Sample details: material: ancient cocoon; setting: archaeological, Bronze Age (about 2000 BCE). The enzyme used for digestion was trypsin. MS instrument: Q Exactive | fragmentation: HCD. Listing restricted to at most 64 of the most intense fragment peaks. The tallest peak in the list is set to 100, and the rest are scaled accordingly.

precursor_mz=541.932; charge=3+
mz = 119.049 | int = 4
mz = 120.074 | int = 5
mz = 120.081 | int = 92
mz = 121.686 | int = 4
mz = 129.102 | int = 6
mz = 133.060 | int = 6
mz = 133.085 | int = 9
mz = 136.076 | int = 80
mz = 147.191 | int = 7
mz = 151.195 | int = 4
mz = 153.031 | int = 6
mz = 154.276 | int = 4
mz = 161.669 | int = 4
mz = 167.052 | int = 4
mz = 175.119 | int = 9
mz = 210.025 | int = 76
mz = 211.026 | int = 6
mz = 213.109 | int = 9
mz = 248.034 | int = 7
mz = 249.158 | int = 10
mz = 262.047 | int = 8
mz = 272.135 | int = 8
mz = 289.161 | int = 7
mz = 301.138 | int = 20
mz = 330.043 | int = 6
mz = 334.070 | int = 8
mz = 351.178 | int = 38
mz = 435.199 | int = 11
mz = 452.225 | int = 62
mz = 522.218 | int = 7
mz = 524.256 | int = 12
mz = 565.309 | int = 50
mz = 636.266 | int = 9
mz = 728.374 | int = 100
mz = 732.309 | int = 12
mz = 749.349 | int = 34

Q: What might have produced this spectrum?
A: YDKDNLFYIYNR
ID confidence: near certain

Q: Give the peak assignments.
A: 728.374 is y5, 120.081 is imm F, 136.076 is imm Y, 452.225 is y3, 565.309 is y4, 749.349 is b6, 435.199 is y3-NH3, 636.266 is b5, 175.119 is y1, 272.135 is y2-NH3, 289.161 is y2, 522.218 is b4